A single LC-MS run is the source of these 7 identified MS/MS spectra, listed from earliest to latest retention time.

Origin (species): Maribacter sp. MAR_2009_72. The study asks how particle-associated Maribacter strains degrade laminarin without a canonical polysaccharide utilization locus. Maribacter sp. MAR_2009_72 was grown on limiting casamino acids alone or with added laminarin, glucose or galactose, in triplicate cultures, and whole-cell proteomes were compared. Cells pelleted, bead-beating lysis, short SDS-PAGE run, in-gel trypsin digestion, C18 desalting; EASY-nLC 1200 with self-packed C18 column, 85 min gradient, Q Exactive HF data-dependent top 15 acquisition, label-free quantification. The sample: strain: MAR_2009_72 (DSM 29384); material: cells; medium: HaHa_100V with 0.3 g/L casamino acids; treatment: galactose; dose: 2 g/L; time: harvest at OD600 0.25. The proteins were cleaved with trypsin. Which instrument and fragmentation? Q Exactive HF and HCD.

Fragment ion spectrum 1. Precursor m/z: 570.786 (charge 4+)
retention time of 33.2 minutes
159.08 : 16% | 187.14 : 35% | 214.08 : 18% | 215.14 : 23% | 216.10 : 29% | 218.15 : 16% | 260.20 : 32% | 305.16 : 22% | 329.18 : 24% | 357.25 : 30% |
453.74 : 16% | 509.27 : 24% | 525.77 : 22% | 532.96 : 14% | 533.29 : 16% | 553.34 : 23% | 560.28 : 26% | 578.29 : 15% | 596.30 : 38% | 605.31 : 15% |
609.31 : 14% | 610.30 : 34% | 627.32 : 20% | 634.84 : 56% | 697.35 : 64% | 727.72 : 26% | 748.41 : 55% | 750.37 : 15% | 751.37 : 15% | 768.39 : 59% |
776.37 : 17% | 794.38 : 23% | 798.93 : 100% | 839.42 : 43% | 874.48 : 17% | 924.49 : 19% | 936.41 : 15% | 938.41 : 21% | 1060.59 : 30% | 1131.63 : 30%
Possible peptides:
1. QAGRVDPSLSGSASQAATSYQAK - 90%
Peak annotations: 159.08 = int. SA | 216.10 = int. SQ | 218.15 = y_2 | 305.16 = b_6-H2O++ | 329.18 = y_3-NH3 | 453.74 = b_9-H2O++ | 509.27 = y_4 | 525.77 = b_11-H2O++ | 578.29 = b_12++ | 596.30 = y_5 | 609.31 = b_6-H2O | 610.30 = b_6-NH3 | 627.32 = b_6 | 697.35 = y_6 | 750.37 = y_7-H2O | 751.37 = y_7-NH3 | 768.39 = y_7 | 794.38 = b_8-NH3 | 839.42 = y_8 | 924.49 = b_9

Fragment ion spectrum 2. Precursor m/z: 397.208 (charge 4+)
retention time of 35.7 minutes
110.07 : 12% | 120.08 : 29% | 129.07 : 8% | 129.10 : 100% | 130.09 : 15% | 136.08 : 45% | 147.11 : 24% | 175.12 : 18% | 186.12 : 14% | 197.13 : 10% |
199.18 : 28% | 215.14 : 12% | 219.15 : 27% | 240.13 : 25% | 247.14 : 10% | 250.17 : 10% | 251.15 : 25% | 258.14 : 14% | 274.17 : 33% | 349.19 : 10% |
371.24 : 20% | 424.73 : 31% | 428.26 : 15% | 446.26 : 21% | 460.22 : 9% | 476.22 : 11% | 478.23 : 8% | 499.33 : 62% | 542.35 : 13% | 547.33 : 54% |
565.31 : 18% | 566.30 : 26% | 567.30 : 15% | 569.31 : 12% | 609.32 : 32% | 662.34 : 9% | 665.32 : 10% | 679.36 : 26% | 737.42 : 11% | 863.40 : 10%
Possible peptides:
1. GKYEEIEKYGLEK - 99%
Peak annotations: 129.10 = y_1-H2O | 130.09 = y_1-NH3 | 136.08 = imm(Y) | 147.11 = y_1 | 186.12 = b_2 | 258.14 = y_2-H2O | 349.19 = b_3 | 424.73 = y_7-H2O++ | 446.26 = y_4 | 460.22 = b_4-H2O | 478.23 = b_4 | 609.32 = y_5 | 737.42 = y_6

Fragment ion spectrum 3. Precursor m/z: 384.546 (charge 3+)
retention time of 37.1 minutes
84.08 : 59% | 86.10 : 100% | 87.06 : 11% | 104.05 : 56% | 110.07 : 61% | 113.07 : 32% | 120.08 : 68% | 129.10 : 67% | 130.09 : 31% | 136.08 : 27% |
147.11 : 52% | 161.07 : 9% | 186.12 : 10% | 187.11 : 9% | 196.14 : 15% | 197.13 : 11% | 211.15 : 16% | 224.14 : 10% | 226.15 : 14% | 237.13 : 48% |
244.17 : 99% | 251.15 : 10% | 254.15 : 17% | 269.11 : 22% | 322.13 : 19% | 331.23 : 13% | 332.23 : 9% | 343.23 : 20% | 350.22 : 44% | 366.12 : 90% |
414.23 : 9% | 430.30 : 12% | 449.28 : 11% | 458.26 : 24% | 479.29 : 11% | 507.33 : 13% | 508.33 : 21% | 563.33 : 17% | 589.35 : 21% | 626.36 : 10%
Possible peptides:
1. VHIVNMDVPK - 99%
Peak annotations: 84.08 = imm(K-NH3) | 86.10 = imm(L/I) | 87.06 = imm(N) | 104.05 = imm(M) | 110.07 = imm(H) | 129.10 = y_1-H2O | 130.09 = y_1-NH3 | 147.11 = y_1 | 197.13 = int. VP | 226.15 = y_2-H2O | 237.13 = b_2 | 244.17 = y_2 | 251.15 = int. HI | 343.23 = y_3 | 350.22 = b_3 | 449.28 = b_4 | 458.26 = y_4 | 563.33 = b_5

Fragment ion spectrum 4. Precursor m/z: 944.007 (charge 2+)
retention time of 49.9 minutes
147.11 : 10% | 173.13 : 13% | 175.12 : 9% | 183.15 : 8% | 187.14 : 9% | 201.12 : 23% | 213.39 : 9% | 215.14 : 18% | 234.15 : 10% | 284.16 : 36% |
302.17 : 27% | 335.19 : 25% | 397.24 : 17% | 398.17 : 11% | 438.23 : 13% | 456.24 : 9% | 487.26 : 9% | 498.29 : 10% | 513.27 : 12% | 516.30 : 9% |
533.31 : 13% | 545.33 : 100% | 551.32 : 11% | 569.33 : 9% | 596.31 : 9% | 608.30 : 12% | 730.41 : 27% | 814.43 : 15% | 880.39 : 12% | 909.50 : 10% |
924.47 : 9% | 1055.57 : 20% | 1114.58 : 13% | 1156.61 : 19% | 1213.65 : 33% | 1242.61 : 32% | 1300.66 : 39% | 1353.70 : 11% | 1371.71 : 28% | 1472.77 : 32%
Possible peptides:
1. TVTITASGTLPDGQPITSK - 99%
Peak annotations: 147.11 = y_1 | 173.13 = a_2 | 187.14 = int. TI-CO | 201.12 = b_2 | 215.14 = int. TI | 234.15 = y_2 | 284.16 = b_3-H2O | 302.17 = b_3 | 335.19 = y_3 | 397.24 = b_4-H2O | 398.17 = int. PDGQ | 498.29 = b_5-H2O | 516.30 = b_5 | 545.33 = y_5 | 569.33 = b_6-H2O | 608.30 = int. PDGQPI | 730.41 = y_7 | 814.43 = b_9-H2O | 924.47 = y_9-H2O | 1055.57 = y_10 | 1156.61 = y_11 | 1213.65 = y_12 | 1300.66 = y_13 | 1353.70 = y_14-H2O | 1371.71 = y_14 | 1472.77 = y_15

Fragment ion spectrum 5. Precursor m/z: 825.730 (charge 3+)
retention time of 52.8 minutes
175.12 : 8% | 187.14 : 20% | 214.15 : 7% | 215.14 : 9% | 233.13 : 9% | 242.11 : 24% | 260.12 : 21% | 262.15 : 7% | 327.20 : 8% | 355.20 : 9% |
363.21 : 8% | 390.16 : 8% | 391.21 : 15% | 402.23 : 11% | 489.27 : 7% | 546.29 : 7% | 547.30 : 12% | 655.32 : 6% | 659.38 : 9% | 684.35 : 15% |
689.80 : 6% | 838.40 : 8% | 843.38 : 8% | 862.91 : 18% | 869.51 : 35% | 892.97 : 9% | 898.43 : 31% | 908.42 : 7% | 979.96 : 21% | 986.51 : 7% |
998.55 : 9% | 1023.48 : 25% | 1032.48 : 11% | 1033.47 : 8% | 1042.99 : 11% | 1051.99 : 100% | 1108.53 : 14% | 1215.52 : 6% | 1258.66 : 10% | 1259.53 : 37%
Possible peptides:
1. SATIGSYANQDLIAYTSGDRESR - 99%
Peak annotations: 175.12 = y_1 | 187.14 = int. TI-CO | 215.14 = int. TI | 242.11 = b_3-H2O | 260.12 = b_3 | 262.15 = y_2 | 355.20 = b_4-H2O | 547.30 = y_4 | 684.35 = y_12++ | 862.91 = y_15++ | 898.43 = y_16++ | 979.96 = y_17++ | 1023.48 = y_18++ | 1042.99 = b_20++ | 1051.99 = y_19++ | 1108.53 = y_20++

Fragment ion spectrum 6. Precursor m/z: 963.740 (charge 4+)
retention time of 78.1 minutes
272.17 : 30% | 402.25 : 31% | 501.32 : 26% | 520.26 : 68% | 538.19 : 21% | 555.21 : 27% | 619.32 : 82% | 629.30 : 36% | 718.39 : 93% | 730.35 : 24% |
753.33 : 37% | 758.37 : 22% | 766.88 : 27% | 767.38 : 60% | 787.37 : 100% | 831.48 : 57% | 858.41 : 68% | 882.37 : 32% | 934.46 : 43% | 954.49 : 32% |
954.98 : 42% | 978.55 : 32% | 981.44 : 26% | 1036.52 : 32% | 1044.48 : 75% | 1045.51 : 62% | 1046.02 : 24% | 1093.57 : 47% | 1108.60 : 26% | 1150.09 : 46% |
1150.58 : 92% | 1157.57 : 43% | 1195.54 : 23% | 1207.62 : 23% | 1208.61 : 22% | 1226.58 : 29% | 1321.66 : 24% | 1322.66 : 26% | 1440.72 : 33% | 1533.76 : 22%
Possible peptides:
1. WEPIFDKEVTASIGAVAIQQNNPSVIWAGTGEGNPR - 90%
Peak annotations: 272.17 = y_2 | 629.30 = y_6 | 730.35 = y_7 | 787.37 = y_8 | 858.41 = y_9 | 1044.48 = y_10 | 1045.51 = b_8 | 1046.02 = y_20-H2O++ | 1157.57 = y_11 | 1440.72 = y_14

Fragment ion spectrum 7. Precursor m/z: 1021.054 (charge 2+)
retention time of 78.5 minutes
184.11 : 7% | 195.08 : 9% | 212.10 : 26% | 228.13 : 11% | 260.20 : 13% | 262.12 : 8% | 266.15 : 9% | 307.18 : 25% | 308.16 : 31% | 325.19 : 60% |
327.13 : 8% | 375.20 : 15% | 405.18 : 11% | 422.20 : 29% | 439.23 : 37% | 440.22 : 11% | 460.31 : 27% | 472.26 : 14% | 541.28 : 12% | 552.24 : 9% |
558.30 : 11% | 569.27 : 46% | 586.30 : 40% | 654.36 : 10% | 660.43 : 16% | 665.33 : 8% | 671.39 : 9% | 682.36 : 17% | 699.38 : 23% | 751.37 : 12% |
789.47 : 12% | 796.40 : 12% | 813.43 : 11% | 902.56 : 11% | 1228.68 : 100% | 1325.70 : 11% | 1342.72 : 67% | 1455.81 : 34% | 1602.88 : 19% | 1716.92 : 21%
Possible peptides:
1. NPLNFINPNDIESISILK - 99%
Peak annotations: 184.11 = a_2 | 195.08 = b_2-NH3 | 212.10 = b_2 | 228.13 = int. LN | 260.20 = y_2 | 262.12 = int. NF | 307.18 = b_3-H2O | 308.16 = b_3-NH3 | 325.19 = b_3 | 327.13 = int. PND | 375.20 = int. LNF | 422.20 = b_4-NH3 | 439.23 = b_4 | 460.31 = y_4 | 472.26 = int. PLNF | 558.30 = a_5 | 569.27 = b_5-NH3 | 586.30 = b_5 | 660.43 = y_6 | 671.39 = a_6 | 682.36 = b_6-NH3 | 699.38 = b_6 | 789.47 = y_7 | 796.40 = b_7-NH3 | 813.43 = b_7 | 902.56 = y_8 | 1228.68 = y_11 | 1325.70 = y_12-NH3 | 1342.72 = y_12 | 1455.81 = y_13 | 1602.88 = y_14 | 1716.92 = y_15